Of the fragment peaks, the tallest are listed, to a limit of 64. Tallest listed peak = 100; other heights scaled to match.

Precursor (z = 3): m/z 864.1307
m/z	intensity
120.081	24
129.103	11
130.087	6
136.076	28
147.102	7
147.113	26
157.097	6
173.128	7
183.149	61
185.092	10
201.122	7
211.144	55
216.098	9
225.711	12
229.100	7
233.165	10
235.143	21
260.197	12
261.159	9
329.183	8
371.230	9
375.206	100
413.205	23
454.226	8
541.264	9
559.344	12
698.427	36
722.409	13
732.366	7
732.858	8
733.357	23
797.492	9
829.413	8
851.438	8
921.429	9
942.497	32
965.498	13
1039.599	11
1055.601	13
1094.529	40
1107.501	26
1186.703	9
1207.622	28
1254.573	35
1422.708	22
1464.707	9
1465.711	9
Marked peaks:
* 147.113 = y1
* 260.197 = y2
* 559.344 = y5
* 722.409 = y6
* 851.438 = y7
* 965.498 = y8
* 1094.529 = y9
* 1207.622 = y10
* 1422.708 = y12
* 261.159 = b2
* 732.366 = b7
* 829.413 = b8
* 942.497 = b9
* 1055.601 = b10
* 129.103 = y1-H2O
* 130.087 = y1-NH3
* 371.230 = y3-H2O
* 233.165 = a2
* 329.183 = LSQ internal
* 120.081 = Imm-F
* 136.076 = Imm-Y
Putative peptide: LFQTQGGPIILSQIENEYGLEIK
P(correct): 0.99
Mods: none | Calculated mass: 2589.3690 Da | Share of listed intensity explained: 39% | Bond coverage: 14 of 22 | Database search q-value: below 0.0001 | Protein: Beta-galactosidase (LOC104645427, A0A3Q7ETD3) | Protein's organism: Solanum lycopersicum | Measured neutral mass: 2589.370 Da

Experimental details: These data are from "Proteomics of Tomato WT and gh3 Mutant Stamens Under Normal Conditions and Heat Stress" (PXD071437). This one is from Solanum lycopersicum. The protease used was trypsin. The peptides were measured on Q Exactive.